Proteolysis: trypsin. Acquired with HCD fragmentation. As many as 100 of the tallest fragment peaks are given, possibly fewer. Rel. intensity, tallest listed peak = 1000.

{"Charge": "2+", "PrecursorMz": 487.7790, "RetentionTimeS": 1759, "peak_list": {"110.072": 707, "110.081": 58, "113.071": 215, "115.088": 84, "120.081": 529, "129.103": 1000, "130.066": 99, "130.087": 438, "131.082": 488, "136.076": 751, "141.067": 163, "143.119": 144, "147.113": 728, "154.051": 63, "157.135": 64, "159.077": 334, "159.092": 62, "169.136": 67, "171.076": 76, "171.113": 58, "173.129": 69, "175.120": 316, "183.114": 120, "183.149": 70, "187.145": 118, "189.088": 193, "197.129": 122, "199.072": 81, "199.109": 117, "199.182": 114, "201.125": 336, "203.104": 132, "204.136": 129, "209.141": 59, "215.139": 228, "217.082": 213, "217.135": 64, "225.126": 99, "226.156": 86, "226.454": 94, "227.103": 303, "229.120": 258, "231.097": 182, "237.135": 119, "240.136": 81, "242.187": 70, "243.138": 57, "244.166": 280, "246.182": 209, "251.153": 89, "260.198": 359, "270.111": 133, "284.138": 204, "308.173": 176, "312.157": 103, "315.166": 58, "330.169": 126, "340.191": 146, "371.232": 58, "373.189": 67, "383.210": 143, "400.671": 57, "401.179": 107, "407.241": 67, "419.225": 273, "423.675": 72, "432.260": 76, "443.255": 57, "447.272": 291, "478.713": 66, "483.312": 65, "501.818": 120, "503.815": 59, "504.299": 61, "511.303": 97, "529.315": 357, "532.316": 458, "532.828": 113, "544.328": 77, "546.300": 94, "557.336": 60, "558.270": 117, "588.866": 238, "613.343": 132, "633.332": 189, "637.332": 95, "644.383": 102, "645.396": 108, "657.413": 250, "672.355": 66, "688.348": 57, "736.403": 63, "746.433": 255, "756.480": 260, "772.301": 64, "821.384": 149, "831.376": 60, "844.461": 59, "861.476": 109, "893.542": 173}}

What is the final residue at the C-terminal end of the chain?
Lysine, symbol K.

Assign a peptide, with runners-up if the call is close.
LDTLLSQGK (confident, 99%)

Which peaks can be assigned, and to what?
{"y1-H2O": 129.103, "y1-NH3": 130.087, "y1": 147.113, "a2": 201.125, "y2": 204.136, "b2": 229.120, "b3-H2O": 312.157, "y3-NH3": 315.166, "b3": 330.169, "y4": 419.225, "b4": 443.255, "y5": 532.316, "y6": 645.396, "y7": 746.433, "y8-NH3": 844.461, "y8": 861.476}

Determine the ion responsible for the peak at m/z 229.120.
At m/z 229.120 the ion is b2, which denotes the first 2 residues (LD), charge 1+.